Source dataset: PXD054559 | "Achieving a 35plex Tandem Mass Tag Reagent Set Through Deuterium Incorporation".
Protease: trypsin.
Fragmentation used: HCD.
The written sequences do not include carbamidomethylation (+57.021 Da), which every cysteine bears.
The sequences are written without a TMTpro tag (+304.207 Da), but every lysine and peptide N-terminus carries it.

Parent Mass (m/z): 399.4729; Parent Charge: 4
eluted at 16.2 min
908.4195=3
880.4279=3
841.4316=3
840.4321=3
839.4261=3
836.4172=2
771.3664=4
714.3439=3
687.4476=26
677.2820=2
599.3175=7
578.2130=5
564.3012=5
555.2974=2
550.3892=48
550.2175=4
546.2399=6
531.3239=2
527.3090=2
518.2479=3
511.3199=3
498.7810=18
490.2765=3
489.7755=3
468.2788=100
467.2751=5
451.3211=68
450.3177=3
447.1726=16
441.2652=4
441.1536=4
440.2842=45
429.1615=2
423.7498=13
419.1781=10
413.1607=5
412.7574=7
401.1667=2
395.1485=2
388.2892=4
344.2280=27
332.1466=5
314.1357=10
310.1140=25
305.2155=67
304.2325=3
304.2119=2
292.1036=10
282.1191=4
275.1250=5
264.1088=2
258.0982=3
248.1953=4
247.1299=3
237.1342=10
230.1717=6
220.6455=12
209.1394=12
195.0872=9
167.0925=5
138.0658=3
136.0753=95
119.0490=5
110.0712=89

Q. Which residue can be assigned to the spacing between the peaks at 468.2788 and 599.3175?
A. The residue mass of methionine (M) is 131.0405, which matches the gap of 131.0387.

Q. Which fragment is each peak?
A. y1 at 451.3211, y2 at 550.3892, y3 at 687.4476, y3(2+) at 344.2280, y4(2+) at 412.7574, y5(2+) at 441.2652, y6(2+) at 498.7810, y7(2+) at 564.3012, b1 at 468.2788, b2 at 599.3175, b3 at 714.3439, b4 at 771.3664, b5 at 908.4195, y6-H2O(2+) at 489.7755, y7-H2O(2+) at 555.2974, a1 at 440.2842, a5 at 880.4279, internal GH-CO at 167.0925, internal GH at 195.0872, internal HV-CO at 209.1394, internal HV at 237.1342, internal HH-CO at 247.1299, internal HH at 275.1250, internal DGH at 310.1140, internal GHH at 332.1466, internal MDGH at 441.1536, internal DGHH at 447.1726, imm. H at 110.0712, imm. Y at 136.0753, whole tag at 305.2155, y6-H2O(2+) M+1 at 490.2765

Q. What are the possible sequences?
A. YMDGHHVK (confidence 0.99)

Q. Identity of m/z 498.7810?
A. m/z 498.7810 is due to y6(2+), that is, the last 6 residues (DGHHVK), charge 2+.